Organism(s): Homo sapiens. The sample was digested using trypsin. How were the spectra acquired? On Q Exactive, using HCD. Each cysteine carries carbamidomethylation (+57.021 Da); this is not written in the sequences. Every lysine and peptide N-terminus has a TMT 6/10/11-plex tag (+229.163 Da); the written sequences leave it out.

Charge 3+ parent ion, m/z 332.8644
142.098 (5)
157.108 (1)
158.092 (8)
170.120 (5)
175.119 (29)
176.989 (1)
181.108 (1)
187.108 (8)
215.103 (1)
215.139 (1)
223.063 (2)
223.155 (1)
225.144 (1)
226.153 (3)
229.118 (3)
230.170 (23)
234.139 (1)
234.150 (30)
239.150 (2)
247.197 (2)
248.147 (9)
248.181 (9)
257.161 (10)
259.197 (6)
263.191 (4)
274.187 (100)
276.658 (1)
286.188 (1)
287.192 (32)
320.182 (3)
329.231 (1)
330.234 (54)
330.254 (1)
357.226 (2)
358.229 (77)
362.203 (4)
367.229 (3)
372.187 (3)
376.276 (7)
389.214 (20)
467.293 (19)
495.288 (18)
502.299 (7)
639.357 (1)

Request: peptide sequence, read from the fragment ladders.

For precursor m/z 332.8644 and charge 3+: neutral mass 995.571 Da.

y-ion series, C-terminus onward, starting at 19.018 (water plus a proton):
y1 175.119: +156.101 = R
y2 274.187: +99.068 = V
y3 389.214: +115.027 = D
y4 502.299: +113.085 = L/I
y5 639.357: +137.058 = H
The last y ion falls 357.22 short of MH+, which corresponds to tentatively Q, or A + G, after taking off the terminal +229.16, order unknown

Stepping through the b ions from the N-terminus, beginning from a proton (1.007):
b1 287.192: +286.185 = G with the terminal +229.16
b2 358.229: +71.037 = A
b3 495.288: +137.059 = H

GAHIDVR matches; calculated mass 995.572 Da. The mass differences alone cannot distinguish L from I.

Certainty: 99%
Peak annotations:
mz,ion
157.108,y1-H2O
158.092,y1-NH3
175.119,y1
187.108,int DV-CO
215.103,int DV
229.118,int ID
230.170,tag ion
248.147,b3^2
257.161,y2-NH3
259.197,a1
274.187,y2
287.192,b1
320.182,y5^2
330.234,a2
358.229,b2
362.203,b5^2
372.187,y3-NH3
389.214,y3
467.293,a3
495.288,b3
502.299,y4
639.357,y5